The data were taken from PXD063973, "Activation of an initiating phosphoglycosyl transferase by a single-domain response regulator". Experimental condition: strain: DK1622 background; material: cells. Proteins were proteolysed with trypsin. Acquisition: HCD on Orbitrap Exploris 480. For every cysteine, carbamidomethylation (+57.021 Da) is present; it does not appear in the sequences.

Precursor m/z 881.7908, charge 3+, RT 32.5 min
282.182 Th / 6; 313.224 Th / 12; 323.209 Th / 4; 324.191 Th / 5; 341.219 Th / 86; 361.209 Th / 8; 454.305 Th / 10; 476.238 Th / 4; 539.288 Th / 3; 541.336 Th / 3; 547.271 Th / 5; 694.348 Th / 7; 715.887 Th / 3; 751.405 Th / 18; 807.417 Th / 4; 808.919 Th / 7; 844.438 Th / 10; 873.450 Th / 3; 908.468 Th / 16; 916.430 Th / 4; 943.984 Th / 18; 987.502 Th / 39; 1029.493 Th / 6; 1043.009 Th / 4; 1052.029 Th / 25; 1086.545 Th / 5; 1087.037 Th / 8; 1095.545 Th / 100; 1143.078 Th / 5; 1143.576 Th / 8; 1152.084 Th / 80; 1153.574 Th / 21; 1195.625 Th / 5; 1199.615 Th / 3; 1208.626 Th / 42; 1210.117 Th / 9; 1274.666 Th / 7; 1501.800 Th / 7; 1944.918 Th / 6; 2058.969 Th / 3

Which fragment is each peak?
313.224 (a3), 323.209 (b3-H2O), 324.191 (b3-NH3), 341.219 (b3), 361.209 (y3), 454.305 (b4), 476.238 (y4), 541.336 (b5), 547.271 (y5), 694.348 (y6), 715.887 (y12²⁺), 751.405 (y13²⁺), 808.919 (y14²⁺), 844.438 (y15²⁺), 908.468 (y16²⁺), 943.984 (y17²⁺), 987.502 (y18²⁺), 1043.009 (y19-H2O²⁺), 1052.029 (y19²⁺), 1086.545 (y20-H2O²⁺), 1087.037 (y20-NH3²⁺), 1095.545 (y20²⁺), 1143.078 (y21-H2O²⁺), 1143.576 (y21-NH3²⁺), 1152.084 (y21²⁺), 1208.626 (y22²⁺), 1274.666 (y11), 1501.800 (y13)

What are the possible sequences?
NLLLSESAQADARPQLEIFADDVK
How sure: high, 99%

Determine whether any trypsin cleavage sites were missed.
It has none.

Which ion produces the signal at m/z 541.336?
Identity of m/z 541.336: b5 - the first 5 residues (NLLLS), charge 1+.

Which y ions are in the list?
y3, y4, y5, y6, y11, y12, y13, y14, y15, y16, y17, y18, y19, y20, y21 and y22.